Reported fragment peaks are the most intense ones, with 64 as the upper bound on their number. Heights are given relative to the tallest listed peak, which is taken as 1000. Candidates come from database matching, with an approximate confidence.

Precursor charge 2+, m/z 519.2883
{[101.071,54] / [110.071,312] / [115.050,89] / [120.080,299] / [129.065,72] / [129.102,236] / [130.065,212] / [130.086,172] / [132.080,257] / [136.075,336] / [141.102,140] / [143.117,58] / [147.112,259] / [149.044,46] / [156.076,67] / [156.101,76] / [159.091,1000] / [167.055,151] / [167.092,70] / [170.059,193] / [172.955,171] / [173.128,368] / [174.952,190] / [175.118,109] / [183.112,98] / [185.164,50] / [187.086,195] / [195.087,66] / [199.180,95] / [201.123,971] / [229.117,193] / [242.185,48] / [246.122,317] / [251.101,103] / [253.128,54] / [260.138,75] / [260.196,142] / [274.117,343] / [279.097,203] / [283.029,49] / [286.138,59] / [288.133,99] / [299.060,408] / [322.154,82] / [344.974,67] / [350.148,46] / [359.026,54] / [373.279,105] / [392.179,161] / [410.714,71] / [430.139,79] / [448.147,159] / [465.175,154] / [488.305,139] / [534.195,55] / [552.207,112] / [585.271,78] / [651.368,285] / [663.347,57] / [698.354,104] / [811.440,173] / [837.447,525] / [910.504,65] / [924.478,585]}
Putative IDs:
#1 ISWYDLIK 0.99
Modified residues: none; Mass error: +2.6 ppm; Bonds covered: 7 of 7; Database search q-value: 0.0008; Order not shown by the fragments: none
Matched peaks:
- y1-H2O, 129.102
- y1-NH3, 130.086
- Imm-Y, 136.075
- y1, 147.112
- Imm-W, 159.091
- a2, 173.128
- b2-H2O, 183.112
- b2, 201.123
- internal-DL, 229.117
- y2-H2O, 242.185
- internal-SW-CO, 246.122
- internal-YD-CO, 251.101
- y2, 260.196
- internal-SW, 274.117
- internal-YD, 279.097
- internal-WY-CO, 322.154
- internal-WY, 350.148
- y3, 373.279
- internal-YDL, 392.179
- y6-NH3²⁺, 410.714
- internal-WYD, 465.175
- y4, 488.305
- internal-SWYD, 552.207
- y5, 651.368
- y6, 837.447
- y7, 924.478

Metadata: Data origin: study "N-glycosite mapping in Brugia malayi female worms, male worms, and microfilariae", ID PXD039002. The origin of the sample is Brugia malayi. Conditions of this sample: material: microfilariae; time: microfilariae; treatment: PNGase F deglycosylation in 18O water; extract: total tryptic peptides (no enrichment). The digestion used trypsin. Acquisition: HCD on Q Exactive.